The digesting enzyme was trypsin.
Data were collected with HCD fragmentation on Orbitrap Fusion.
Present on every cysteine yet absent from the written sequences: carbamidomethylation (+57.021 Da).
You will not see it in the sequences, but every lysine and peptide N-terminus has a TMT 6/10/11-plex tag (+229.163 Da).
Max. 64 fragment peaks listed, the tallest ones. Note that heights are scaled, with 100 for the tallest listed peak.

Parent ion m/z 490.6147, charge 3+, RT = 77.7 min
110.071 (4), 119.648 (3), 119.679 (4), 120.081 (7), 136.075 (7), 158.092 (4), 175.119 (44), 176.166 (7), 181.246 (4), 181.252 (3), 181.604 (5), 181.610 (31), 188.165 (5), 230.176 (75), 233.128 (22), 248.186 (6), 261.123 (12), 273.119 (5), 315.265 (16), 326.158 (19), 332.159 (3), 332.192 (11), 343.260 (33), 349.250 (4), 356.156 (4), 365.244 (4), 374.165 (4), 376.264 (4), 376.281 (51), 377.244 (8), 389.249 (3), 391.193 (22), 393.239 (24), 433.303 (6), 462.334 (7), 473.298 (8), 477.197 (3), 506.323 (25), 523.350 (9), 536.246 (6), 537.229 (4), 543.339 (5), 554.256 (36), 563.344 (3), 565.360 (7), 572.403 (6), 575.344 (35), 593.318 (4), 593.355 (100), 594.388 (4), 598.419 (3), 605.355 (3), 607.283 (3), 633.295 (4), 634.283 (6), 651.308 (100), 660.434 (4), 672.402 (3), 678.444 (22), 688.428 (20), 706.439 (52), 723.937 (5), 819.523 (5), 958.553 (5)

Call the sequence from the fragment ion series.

Precursor (3+) at m/z 490.6147: neutral mass 1468.822 Da.

y ladder (C-terminus first), start = water + proton (19.018):
y1 175.119: +156.101 = R
y3 391.193: +216.074 = tentatively D + T, or E + S, order unknown
y4 554.256: +163.063 = Y
y5 651.308: +97.052 = P
From the last y ion up to MH+: 818.52 = an unassigned stretch

b-ion series, N-terminus onward, starting at 1.007 (a proton):
b1 393.239: +392.232 = Y with the terminal +229.16
b2 506.323: +113.084 = L/I
b3 593.355: +87.032 = S
b4 706.439: +113.084 = L/I
b5 819.523: +113.084 = L/I

The steps fix YLSLLPY[216.074]R, where a mass stands for residues that they leave open. Any L could be I.

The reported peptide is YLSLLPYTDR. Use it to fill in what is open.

216.074: TD, 216.075 by calculation
The whole peptide comes to 1468.813 Da, against 1468.822 measured.

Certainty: 99%
Peak annotations: 175.119 y1 +R, 391.193 y3 +TD, 554.256 y4 +Y, 651.308 y5 +P, 326.158 y5++, 393.239 b1 +Y, 506.323 b2 +L, 593.355 b3 +S, 706.439 b4 +L, 819.523 b5 +L, 158.092 y1-NH3, 273.119 y2-NH3, 374.165 y3-NH3, 536.246 y4-H2O, 537.229 y4-NH3, 633.295 y5-H2O, 634.283 y5-NH3, 575.344 b3-H2O, 688.428 b4-H2O, 365.244 a1, 565.360 a3, 678.444 a4, 233.128 internal-PY-CO, 261.123 internal-PY, 477.197 internal-PYTD, 136.075 Imm-Y